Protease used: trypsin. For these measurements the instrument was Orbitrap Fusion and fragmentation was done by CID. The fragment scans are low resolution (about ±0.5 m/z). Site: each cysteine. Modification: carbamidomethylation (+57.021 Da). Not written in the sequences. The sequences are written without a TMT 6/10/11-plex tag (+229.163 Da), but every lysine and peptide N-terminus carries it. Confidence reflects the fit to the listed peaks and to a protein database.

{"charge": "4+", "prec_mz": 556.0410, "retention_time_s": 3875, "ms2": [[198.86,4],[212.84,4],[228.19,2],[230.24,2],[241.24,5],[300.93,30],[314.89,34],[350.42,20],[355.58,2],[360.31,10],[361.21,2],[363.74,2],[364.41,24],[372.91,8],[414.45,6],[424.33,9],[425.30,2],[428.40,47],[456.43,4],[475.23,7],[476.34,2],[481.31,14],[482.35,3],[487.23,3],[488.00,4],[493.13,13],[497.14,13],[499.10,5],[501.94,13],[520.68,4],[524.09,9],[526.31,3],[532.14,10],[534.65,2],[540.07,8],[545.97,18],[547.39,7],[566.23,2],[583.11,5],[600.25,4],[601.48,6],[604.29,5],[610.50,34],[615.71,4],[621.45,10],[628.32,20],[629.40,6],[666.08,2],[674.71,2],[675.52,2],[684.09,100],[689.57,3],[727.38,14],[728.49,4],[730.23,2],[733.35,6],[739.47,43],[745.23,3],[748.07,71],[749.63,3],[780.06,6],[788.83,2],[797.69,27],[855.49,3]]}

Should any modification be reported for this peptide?
No, nothing to report.

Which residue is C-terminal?
It is arginine (R).

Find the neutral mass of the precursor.
M = (m/z − 1.00728) × 4 = 2220.135 Da.

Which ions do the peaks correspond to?
| m/z | ion |
|---|---|
| 360.31 | y3 |
| 475.23 | y4 |
| 604.29 | y5 |
| 733.35 | y6 |
| 545.97 | y7²⁺ |
| 610.50 | y8²⁺ |
| 684.09 | y9²⁺ |
| 748.07 | y10²⁺ |
| 797.69 | y11²⁺ |
| 532.14 | y11³⁺ |
| 424.33 | b2 |
| 481.31 | b3 |
| 241.24 | b3²⁺ |
| 628.32 | b4 |
| 314.89 | b4²⁺ |
| 727.38 | b5 |
| 855.49 | b6 |
| 428.40 | b6²⁺ |
| 501.94 | b7²⁺ |
| 497.14 | b9³⁺ |
| 621.45 | b12³⁺ |
| 364.41 | b5²⁺ or y7³⁺ |
| 361.21 | y3+i |
| 425.30 | b2+i |
| 476.34 | y4+i |
| 482.35 | b3+i |
| 629.40 | b4+i |
| 728.49 | b5+i |

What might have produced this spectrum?
GHGFVQFEKEEDANR, very high

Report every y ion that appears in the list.
y3, y4, y5, y6, y7, y8, y9, y10 and y11.